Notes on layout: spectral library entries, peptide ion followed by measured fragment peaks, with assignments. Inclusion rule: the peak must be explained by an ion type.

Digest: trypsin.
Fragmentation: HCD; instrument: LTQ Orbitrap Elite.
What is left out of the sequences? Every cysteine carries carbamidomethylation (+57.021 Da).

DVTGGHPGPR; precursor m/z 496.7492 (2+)
159.078|6.7 [internal-TG]
175.119|31.8 [y1]
187.108|93.8 [a2]
215.103|33.0 [b2]
282.157|10.0 [y5^2]
316.152|7.7 [b3]
339.179|18.5 [y7^2]
353.160|11.0 [internal-TGGH]
389.702|88.2 [y8^2]
426.247|83.2 [y4]
487.749|9.5 [parent-H2O^2]
539.257|19.2 [a6]
567.250|12.4 [b6]
620.331|15.8 [y6]
677.349|55.3 [y7]
778.396|100.0 [y8]
Chance of being right: 0.99

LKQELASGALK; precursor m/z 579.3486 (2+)
129.103|100.0 [y1-H2O]
130.087|12.1 [y1-NH3]
147.113|20.3 [y1]
242.185|18.3 [b2]
260.200|13.6 [y2]
370.248|4.3 [b3]
388.259|4.0 [y4]
449.758|6.9 [b9^2]
475.289|6.7 [y5]
522.808|20.2 [y10^2]
546.327|16.5 [y6]
659.416|11.9 [y7]
788.452|28.6 [y8]
898.500|13.6 [b9]
899.496|23.0 [y9-NH3]
916.511|61.9 [y9]
Chance of being right: 0.99

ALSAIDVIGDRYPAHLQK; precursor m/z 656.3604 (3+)
129.102|7.6 [y1-H2O]
136.076|4.3 [immonium Y]
147.113|4.5 [y1]
157.134|89.9 [a2]
159.076|7.7 [internal-SA]
185.128|31.2 [b2]
201.124|5.4 [internal-LS]
254.150|13.2 [b3-H2O]
258.145|8.0 [y2-NH3]
272.160|9.9 [b3]
275.172|8.3 [y2]
325.188|10.4 [b4-H2O]
388.256|8.9 [y3]
506.792|4.4 [y8^2]
592.815|8.6 [y10^2]
649.357|12.1 [y11^2]
693.410|4.4 [y6]
698.880|17.6 [y12^2]
756.400|34.4 [y13^2]
812.934|45.4 [y14^2]
848.467|26.4 [y15^2]
882.967|9.4 [y16-H2O^2]
883.480|13.5 [y16-NH3^2]
891.980|100.0 [y16^2]
948.517|5.0 [y17^2]
1184.632|9.0 [y10]
1297.710|4.5 [y11]
Chance of being right: 0.99

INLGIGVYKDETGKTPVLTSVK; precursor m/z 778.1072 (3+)
129.102|11.2 [y1-H2O]
136.076|6.3 [immonium Y]
147.113|7.8 [y1]
185.165|11.3 [internal-VL-CO]
186.125|9.1 [internal-GK]
200.140|22.5 [a2]
211.109|7.6 [b2-NH3]
213.160|13.3 [internal-VL]
228.135|100.0 [b2]
285.157|8.1 [internal-NLG]
341.219|7.5 [b3]
381.214|5.2 [b4-NH3]
398.242|13.7 [b4]
434.261|5.9 [y4]
702.397|11.8 [y20^3]
740.417|5.7 [y21^3]
740.748|8.6 [y21^3 13C]
743.473|21.0 [y7]
751.923|6.8 [y14^2]
772.111|5.5 [parent-H2O^3]
772.432|6.8 [parent-NH3^3]
795.431|4.2 [b15^2]
833.457|14.6 [y15^2]
844.519|11.6 [y8]
902.997|4.2 [y17-NH3^2]
911.502|41.2 [y17^2]
968.051|11.7 [y18^2]
996.555|49.7 [y19^2]
1029.630|5.2 [y10]
1053.104|24.9 [y20^2]
1110.121|8.5 [y21^2]
1110.632|12.7 [y21^2 13C]
1374.753|7.9 [y13]
Chance of being right: 0.99